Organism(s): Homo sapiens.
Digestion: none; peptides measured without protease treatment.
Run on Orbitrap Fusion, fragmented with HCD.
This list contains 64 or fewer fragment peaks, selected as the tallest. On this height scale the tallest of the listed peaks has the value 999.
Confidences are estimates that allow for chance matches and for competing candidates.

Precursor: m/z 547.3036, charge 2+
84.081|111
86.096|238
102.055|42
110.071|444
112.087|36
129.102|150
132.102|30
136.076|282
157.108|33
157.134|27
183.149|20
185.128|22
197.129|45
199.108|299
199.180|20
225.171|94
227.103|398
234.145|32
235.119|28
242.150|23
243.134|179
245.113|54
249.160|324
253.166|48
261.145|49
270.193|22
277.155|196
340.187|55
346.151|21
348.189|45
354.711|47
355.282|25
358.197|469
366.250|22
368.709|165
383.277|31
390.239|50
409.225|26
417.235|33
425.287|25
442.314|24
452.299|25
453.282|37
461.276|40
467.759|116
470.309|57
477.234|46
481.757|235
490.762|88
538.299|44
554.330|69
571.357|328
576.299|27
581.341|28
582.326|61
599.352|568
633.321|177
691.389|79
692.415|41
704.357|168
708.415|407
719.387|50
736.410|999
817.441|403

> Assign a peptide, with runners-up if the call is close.
RLLSEHPEL [99%]

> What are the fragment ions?
736.410 → b6+
599.352 → b5+
358.197 → y3+
110.071 → immonium H
708.415 → a6+
227.103 → internal PE
571.357 → a5+
199.108 → internal PE-CO
86.096 → immonium L/I
481.757 → b8++
243.134 → y2-H2O+
368.709 → b6++
582.326 → b5-NH3+
470.309 → b4+
340.187 → y3-H2O+
719.387 → b6-NH3+
261.145 → y2+
253.166 → b2-NH3+
538.299 → precursor-H2O++
102.055 → immonium E
453.282 → b4-NH3+
112.087 → immonium R-NH3
417.235 → b7++
383.277 → b3+
132.102 → y1+
235.119 → internal HP
581.341 → b5-H2O+
452.299 → b4-H2O+
355.282 → a3+
442.314 → a4+
270.193 → b2+
366.250 → b3-NH3+

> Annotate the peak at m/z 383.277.
mz=383.277; ion=b3+; description=the first 3 residues (RLL), charge 1+